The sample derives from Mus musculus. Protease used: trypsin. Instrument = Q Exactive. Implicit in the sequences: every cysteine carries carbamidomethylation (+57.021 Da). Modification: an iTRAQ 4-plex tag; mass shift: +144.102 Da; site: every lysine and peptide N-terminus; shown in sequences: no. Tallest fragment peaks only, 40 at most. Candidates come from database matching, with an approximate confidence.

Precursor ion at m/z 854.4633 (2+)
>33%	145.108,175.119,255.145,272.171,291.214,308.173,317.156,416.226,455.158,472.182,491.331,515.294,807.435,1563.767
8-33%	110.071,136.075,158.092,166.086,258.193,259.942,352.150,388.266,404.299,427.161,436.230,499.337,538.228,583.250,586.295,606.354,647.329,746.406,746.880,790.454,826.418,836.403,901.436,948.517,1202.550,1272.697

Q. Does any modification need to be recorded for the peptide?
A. No, none to report.

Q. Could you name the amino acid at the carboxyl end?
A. K, lysine.

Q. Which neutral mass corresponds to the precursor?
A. Neutral mass: 1706.912 Da; formula: (m/z − 1.00728) × 2.

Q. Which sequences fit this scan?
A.
#1 YQPNIDVQDSIK, probability 99%

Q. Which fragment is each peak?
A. 136.08 imm. Y; 145.11 whole tag; 291.21 y1; 308.17 b1; 404.30 y2; 436.23 b2; 491.33 y3; 606.35 y4; 647.33 b4; 948.52 y7; 1272.70 y10